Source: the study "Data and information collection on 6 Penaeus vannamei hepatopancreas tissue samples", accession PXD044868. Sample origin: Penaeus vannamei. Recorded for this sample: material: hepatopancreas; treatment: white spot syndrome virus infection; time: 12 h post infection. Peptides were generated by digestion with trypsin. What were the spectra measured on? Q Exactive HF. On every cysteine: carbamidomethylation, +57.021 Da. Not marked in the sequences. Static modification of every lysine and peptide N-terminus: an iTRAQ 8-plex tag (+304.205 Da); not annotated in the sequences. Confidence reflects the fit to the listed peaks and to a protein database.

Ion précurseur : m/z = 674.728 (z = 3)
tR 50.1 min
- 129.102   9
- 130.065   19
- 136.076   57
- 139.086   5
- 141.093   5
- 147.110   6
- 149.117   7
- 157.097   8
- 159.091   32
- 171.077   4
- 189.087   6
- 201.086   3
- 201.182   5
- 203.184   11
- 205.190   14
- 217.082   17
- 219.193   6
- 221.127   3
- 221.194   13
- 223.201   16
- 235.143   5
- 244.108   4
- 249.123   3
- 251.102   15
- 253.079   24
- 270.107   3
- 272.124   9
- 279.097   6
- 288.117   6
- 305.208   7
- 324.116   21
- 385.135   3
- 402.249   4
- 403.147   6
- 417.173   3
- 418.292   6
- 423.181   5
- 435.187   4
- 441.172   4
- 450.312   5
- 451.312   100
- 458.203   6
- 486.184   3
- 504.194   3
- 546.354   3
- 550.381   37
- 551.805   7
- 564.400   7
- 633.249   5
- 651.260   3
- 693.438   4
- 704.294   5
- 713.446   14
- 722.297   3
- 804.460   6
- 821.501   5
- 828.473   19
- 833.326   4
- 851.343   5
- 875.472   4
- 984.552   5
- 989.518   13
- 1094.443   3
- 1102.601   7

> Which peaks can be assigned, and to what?
451.312 (y1); 989.518 (b6); 1102.601 (b7); 564.400 (y2); 418.292 (b1); 821.501 (y4); 693.438 (y3); 875.472 (b5); 402.249 (y4-H2O++); 546.354 (b2)

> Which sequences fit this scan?
LQEEANLVQELK
Match probability: 0.99

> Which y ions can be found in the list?
y1, y2, y3 and y4.

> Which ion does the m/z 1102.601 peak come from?
The signal at m/z 1102.601 corresponds to b7, namely the first 7 residues (LQEEANL), charge 1+.